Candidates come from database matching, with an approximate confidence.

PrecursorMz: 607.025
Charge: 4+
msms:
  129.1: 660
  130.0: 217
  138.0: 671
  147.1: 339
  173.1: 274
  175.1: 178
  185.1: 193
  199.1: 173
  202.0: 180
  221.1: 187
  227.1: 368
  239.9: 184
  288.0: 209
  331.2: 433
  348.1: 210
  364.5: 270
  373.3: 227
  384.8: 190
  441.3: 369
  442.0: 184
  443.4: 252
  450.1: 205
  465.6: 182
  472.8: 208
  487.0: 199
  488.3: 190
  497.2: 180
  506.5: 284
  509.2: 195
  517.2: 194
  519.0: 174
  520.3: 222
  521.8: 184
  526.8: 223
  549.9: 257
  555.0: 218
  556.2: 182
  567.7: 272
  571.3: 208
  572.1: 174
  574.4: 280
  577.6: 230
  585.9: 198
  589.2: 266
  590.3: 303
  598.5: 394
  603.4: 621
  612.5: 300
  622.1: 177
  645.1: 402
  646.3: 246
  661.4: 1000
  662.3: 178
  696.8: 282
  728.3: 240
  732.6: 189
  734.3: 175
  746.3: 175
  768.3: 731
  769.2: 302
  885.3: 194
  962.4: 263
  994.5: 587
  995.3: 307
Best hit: KEGDGSATTDAAPATS(+79.97)PKAEEPSK (probable, 95%); or KEGDGSATTDAAPAT(+79.97)SPKAEEPSK (outside chance, 5%)
Modifications: phosphorylation on S16
Molecular formula: C96H158N27O44P
Protein's organism: Rattus norvegicus
Order not fixed by the main ion series: K1-G5, T9-D10, P13-S16, P17-A19, P22-S23
Annotation (first sequence):
m/z 129.1: y1-H2O
m/z 147.1: y1
m/z 331.2: y3
m/z 441.3: y12(3+)
m/z 487.0: b5
m/z 517.2: b11(2+)
m/z 571.3: y5-H2O
m/z 574.4: b6
m/z 589.2: y5
m/z 645.1: b7
m/z 661.4: y12(2+)
m/z 696.8: y13(2+)
m/z 728.3: b8-H2O
m/z 732.6: y14(2+)
m/z 746.3: b8
m/z 885.3: y8
m/z 962.4: b10

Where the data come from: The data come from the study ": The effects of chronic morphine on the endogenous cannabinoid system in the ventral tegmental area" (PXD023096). Taxon: Rattus norvegicus. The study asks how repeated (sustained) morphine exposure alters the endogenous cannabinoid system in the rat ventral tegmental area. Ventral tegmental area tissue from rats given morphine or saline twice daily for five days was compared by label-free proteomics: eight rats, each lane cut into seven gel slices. The sample: strain: Sprague Dawley; material: ventral tegmental area tissue; extract: RIPA lysate, SDS-PAGE in-gel trypsin digest. Instrument of acquisition: Orbitrap Fusion Lumos. MS2 resolution: low (0.5 m/z tolerance).